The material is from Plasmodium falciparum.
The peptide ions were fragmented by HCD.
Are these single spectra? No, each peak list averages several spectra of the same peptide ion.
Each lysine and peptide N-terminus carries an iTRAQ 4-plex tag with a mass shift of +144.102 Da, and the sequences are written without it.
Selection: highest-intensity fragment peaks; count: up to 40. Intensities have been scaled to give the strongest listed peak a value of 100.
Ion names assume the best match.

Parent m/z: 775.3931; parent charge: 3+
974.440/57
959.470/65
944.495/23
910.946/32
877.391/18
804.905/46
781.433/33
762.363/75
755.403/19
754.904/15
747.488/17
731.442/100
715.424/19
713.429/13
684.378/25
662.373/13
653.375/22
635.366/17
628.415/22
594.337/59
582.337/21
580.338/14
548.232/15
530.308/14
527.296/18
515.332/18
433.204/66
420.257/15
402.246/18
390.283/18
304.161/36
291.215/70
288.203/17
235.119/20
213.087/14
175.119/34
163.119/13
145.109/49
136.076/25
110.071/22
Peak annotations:
m/z 175.119: y1
m/z 304.161: y2
m/z 433.204: y3
m/z 548.232: y4
m/z 762.363: y6
m/z 877.391: y7
m/z 974.440: y8
m/z 804.905: y12 2+
m/z 910.946: y14 2+
m/z 959.470: y15 2+
m/z 530.308: b7 2+
m/z 594.337: b8 2+
m/z 213.087: int(PD)
m/z 582.337: int(PPDK)
m/z 635.366: int(KAQY)
m/z 653.375: int(PPDKA)
m/z 684.378: int(PDKAQ)
m/z 781.433: int(PPDKAQ)
m/z 136.076: Imm-Y
m/z 145.109: tag ion
Interpretation: VYPPDKAQYPDLTDEER
Assignment confidence: very strong
Mods: only the fixed ones